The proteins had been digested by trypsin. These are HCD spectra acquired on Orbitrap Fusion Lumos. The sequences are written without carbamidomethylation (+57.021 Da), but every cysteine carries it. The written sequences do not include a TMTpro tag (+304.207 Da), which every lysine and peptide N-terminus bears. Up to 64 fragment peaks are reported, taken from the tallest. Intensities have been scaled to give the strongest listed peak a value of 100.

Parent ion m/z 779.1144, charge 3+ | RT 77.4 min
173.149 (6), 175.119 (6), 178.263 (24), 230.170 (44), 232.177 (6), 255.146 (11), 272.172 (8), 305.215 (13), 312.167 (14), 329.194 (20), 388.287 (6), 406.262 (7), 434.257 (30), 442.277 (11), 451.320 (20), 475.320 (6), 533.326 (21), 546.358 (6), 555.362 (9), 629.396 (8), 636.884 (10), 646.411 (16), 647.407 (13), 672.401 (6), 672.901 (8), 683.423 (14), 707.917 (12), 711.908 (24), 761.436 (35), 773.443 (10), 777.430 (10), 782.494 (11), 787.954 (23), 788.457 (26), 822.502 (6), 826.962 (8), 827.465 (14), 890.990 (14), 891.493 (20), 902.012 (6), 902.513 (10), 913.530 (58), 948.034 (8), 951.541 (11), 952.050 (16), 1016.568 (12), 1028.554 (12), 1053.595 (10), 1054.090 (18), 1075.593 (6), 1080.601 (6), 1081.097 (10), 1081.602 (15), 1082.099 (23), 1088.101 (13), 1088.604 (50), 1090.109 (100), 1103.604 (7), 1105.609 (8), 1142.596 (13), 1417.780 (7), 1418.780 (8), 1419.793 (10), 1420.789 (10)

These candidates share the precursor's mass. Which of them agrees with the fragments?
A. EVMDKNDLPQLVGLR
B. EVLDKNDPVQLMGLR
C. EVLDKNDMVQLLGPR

Option C. For the b and y ions, the match counts are 8 for A, 13 for B and 21 for C.

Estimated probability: 99%
Fragment ions:
mz,ion
175.12,y1
255.15,y2-NH3
272.17,y2
305.22,intact tag
312.17,y3-NH3
329.19,y3
406.26,a1
434.26,b1
442.28,y4
533.33,b2
555.36,y5
646.41,b3
683.42,y6
711.91,b7 2+
761.44,b4
773.44,precursor-NH3 3+
777.43,b8 2+
782.49,y7
787.95,y11 2+
788.46,y11 2+ iso1
826.96,b9 2+
827.47,b9 2+ iso1
890.99,b10 2+
891.49,b10 2+ iso1
902.01,y13 2+
902.51,y13 2+ iso1
913.53,y8
951.54,y14 2+
952.05,y14 2+ iso1
1028.55,y9
1142.60,y10